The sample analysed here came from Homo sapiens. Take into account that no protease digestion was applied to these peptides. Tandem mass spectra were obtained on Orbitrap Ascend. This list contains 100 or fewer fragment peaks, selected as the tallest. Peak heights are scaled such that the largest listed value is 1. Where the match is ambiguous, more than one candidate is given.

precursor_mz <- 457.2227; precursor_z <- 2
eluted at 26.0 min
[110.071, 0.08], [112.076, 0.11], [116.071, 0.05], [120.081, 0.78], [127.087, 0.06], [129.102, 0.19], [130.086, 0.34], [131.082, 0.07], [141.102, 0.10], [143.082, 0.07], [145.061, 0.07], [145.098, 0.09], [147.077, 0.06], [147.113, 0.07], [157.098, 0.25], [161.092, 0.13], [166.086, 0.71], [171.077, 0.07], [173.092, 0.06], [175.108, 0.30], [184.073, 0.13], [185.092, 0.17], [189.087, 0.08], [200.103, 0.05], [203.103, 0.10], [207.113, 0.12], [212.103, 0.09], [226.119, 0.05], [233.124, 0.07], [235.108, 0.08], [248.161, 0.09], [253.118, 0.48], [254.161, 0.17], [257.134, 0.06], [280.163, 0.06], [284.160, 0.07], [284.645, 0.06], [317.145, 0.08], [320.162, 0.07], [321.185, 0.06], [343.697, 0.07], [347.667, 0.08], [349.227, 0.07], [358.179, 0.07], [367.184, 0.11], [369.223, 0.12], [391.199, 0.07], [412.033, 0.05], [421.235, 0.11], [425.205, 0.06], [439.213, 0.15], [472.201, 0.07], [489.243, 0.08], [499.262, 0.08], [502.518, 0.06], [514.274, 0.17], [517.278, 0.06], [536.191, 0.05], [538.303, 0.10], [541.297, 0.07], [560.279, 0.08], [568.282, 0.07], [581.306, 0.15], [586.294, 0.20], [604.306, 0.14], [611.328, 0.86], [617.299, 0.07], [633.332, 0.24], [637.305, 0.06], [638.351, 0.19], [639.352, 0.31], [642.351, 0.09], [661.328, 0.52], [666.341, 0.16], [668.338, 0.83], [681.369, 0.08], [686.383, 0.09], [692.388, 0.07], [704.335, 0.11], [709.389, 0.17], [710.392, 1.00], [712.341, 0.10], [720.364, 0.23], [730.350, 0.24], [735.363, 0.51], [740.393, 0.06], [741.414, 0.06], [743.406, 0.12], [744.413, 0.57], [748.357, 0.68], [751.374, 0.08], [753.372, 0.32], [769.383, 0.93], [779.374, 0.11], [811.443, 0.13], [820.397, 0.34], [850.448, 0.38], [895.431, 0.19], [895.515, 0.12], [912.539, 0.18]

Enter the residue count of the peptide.
Length: 9 residues.

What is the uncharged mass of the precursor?
912.431 Da, obtained as 2 × (m/z − 1.00728).

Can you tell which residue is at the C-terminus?
Residue: phenylalanine (F).

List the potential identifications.
GSTSRATSF (99%)

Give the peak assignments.
imm(F) 120.081, b2 145.061, y1 166.086, y2-H2O 235.108, y2 253.118, y4 425.205, b5 489.243, b6 560.279, y5 581.306, a7 633.332, b7 661.328, y6 668.338, a8 720.364, b8-H2O 730.350, b8 748.357, y7-H2O 751.374, y7 769.383

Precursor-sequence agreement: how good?
Error +0.8 ppm vs. calculated m/z 457.2223.

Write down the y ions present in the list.
y1, y2, y4, y5, y6 and y7.

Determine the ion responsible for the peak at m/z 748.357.
The identity of the m/z 748.357 peak is b8: the first 8 residues (GSTSRATS), charge 1+.

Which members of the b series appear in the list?
b2, b5, b6, b7 and b8.